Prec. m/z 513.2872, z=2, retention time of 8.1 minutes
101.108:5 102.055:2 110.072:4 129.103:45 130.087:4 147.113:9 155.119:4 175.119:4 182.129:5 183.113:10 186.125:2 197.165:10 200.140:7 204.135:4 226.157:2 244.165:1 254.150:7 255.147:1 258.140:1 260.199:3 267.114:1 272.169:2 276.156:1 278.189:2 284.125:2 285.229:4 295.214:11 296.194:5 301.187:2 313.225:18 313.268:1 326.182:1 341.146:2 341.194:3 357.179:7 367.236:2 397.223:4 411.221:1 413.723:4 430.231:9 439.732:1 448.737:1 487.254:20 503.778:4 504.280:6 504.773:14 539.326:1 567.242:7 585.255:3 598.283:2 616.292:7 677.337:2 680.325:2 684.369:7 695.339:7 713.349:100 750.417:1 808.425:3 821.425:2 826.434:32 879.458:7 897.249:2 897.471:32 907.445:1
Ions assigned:
mz,ion
147.113,y1 +K
276.156,y2 +E
430.231,y4 +PG
487.254,y5 +G
616.292,y6 +E
713.349,y7 +P
357.179,y7++
826.434,y8 +L
413.723,y8++
897.471,y9 +A
200.140,b2 +KA
313.225,b3 +L
539.326,b5 +PE
750.417,b8 +GPG
879.458,b9 +E
129.103,y1-H2O
130.087,y1-NH3
598.283,y6-H2O
695.339,y7-H2O
808.425,y8-H2O
182.129,b2-H2O
183.113,b2-NH3
295.214,b3-H2O
296.194,b3-NH3
101.108,a1
285.229,a3
504.280,prec-H2O++
504.773,prec-NH3++
284.125,PEG internal
341.146,EGPG internal
567.242,PEGPGE internal
102.055,imm. E
Putative peptide: KALPEGPGEK, very strong, 99%
Modifications: none; Calculated mass: 1024.5553 Da; Matched intensity: 82%; Bonds covered: 8 of 9; Organism: Nitratidesulfovibrio vulgaris; Measured neutral mass: 1024.560 Da

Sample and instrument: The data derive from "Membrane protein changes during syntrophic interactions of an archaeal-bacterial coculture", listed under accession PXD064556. Species in the dataset: Nitratidesulfovibrio vulgaris str. Hildenborough and Methanococcus maripaludis S2. Cleaved with trypsin. Which instrument and fragmentation? Orbitrap Exploris 480 and HCD.